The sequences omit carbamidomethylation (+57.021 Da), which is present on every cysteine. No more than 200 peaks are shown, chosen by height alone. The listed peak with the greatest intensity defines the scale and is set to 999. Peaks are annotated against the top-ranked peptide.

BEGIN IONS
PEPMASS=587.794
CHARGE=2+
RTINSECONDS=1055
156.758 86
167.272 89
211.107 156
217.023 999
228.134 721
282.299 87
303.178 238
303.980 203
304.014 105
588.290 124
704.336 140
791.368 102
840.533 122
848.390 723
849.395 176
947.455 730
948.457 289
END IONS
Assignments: 303.178 = y2 +QR | 704.336 = y6 | 791.368 = y7 +S | 848.390 = y8 +G | 947.455 = y9 +V | 228.134 = b2 +VQ | 211.107 = b2-NH3 | 849.395 = y8 isotope | 948.457 = y9 isotope
Best hit: VQVGSSAQDQR
Estimated confidence: very high, 99%
PTMs: none; Elemental formula: C46H79N17O19; Share of listed intensity explained: 64%; Backbone bonds with an ion: 5 of 10; Source protein: Sphingomyelin phosphodiesterase 3 isoform X1 (smpd3, A0AC58IVR7); Location: 467-477; Protein's organism: Danio rerio; Order not fixed by the main ion series: V1-Q2, S6-D9, Q10-R11

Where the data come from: organism=Danio rerio. The proteins had been digested by trypsin. Instrument: Q Exactive HF; fragmentation: HCD.